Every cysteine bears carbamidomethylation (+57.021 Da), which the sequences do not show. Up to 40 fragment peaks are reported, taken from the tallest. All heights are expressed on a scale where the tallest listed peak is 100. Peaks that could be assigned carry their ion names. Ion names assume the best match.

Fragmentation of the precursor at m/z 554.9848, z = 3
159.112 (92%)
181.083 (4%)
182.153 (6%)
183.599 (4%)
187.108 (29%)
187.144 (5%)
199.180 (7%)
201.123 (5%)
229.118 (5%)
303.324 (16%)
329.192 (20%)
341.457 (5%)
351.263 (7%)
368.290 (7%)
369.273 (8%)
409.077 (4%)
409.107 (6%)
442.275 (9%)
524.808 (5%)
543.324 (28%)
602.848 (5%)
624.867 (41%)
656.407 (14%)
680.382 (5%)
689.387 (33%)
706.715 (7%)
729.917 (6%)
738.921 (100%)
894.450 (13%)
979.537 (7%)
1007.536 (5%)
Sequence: none found
Precursor neutral mass: 1661.933 Da

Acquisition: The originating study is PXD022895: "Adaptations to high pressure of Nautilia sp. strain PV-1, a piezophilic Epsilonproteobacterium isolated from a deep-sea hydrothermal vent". This sample is of Nautilia sp. PV-1 origin. The sample: strain: PV-1; material: cells; genome: NZ_CP026530. Enzymatic digestion was performed using trypsin. The mass spectrometer was Q Exactive HF.